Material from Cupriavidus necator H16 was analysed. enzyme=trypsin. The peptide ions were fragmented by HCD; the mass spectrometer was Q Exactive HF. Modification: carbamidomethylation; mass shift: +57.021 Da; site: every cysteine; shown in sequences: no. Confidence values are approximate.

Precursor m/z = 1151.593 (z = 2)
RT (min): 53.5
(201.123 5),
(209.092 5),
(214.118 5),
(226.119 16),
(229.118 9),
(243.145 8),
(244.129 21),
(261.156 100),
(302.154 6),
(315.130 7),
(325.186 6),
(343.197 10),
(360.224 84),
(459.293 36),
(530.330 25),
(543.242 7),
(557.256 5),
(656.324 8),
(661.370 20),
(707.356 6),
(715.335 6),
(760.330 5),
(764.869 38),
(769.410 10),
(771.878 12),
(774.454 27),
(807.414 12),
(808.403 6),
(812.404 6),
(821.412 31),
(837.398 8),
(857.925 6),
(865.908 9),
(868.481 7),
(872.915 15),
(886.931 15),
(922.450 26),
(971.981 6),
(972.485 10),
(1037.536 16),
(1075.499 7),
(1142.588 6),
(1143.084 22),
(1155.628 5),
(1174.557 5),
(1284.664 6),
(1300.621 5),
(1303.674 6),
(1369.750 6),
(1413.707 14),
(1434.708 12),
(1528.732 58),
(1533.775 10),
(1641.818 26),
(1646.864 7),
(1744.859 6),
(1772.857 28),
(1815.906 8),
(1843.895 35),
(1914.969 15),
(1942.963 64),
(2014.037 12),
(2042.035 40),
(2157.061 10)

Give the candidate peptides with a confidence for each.
VEGQELLVMREEDIMAVVNK [secure]

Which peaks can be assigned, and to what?
a2 (201.123); internal VN (214.118); b2 (229.118); y2-H2O (243.145); y2-NH3 (244.129); y2 (261.156); internal MAV (302.154); internal EGQ (315.130); y3-NH3 (343.197); y3 (360.224); y4 (459.293); y5 (530.330); b5 (543.242); b6 (656.324); y6 (661.370); b12²⁺ (707.356); b13²⁺ (764.869); b7 (769.410); y7 (774.454); b14-H2O²⁺ (812.404); b14²⁺ (821.412); b8 (868.481); b15²⁺ (886.931); b16²⁺ (922.450); b17²⁺ (971.981); b17²⁺+i (972.485); y18²⁺ (1037.536); prec-H2O²⁺ (1142.588); prec-NH3²⁺ (1143.084); b10 (1155.628); b11 (1284.664); y11 (1303.674); b12 (1413.707); y12 (1434.708); b13 (1528.732); y13 (1533.775); b14 (1641.818); y14 (1646.864); a15 (1744.859); b15 (1772.857); a16 (1815.906); b16 (1843.895); a17 (1914.969); b17 (1942.963); a18 (2014.037); b18 (2042.035)

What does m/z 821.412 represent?
The ion observed at m/z 821.412 is b14²⁺. It represents the first 14 residues (VEGQELLVMREEDI), charge 2+.